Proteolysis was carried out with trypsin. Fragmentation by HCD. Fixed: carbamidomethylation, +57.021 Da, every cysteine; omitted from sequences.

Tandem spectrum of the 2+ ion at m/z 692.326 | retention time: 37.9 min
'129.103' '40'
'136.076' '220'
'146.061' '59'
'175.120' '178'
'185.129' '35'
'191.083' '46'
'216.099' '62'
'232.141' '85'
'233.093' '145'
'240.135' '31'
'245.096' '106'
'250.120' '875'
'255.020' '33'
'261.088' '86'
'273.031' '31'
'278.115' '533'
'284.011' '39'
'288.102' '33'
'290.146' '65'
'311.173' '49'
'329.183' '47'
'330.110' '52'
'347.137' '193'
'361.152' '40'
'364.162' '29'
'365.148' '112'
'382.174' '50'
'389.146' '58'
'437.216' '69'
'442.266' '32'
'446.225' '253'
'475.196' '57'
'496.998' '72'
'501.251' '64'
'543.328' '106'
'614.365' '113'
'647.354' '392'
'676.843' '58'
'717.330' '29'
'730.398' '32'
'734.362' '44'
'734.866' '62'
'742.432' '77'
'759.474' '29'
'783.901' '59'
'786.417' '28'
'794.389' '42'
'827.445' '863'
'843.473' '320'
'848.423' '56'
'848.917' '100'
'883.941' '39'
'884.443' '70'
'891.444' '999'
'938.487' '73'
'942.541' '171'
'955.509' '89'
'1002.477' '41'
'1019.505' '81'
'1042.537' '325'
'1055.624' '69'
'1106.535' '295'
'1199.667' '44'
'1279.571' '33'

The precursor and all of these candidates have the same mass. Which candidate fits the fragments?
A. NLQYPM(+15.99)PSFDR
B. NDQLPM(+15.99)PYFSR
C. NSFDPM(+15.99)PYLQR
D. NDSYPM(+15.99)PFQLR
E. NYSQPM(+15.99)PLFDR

NYSQPM(+15.99)PLFDR (E). How many b and y ions match? 3 for A, 1 for B, 1 for C, 1 for D and 11 for E.

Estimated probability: 99%
Fragment assignments: 175.120 (y1) | 290.146 (y2) | 437.216 (y3) | 647.354 (y5) | 794.389 (y6) | 891.444 (y7) | 446.225 (y7(2+)) | 1019.505 (y8) | 1106.535 (y9) | 278.115 (b2) | 365.148 (b3) | 827.445 (y7-CH4SO) | 955.509 (y8-CH4SO) | 1002.477 (y8-NH3) | 501.251 (y8-H2O(2+)) | 1042.537 (y9-CH4SO) | 261.088 (b2-NH3) | 347.137 (b3-H2O) | 475.196 (b4-H2O) | 250.120 (a2) | 216.099 (internal-SQ) | 245.096 (internal-PM(+15.99)) | 717.330 (internal-PM(+15.99)PLFD) | 136.076 (Y immonium)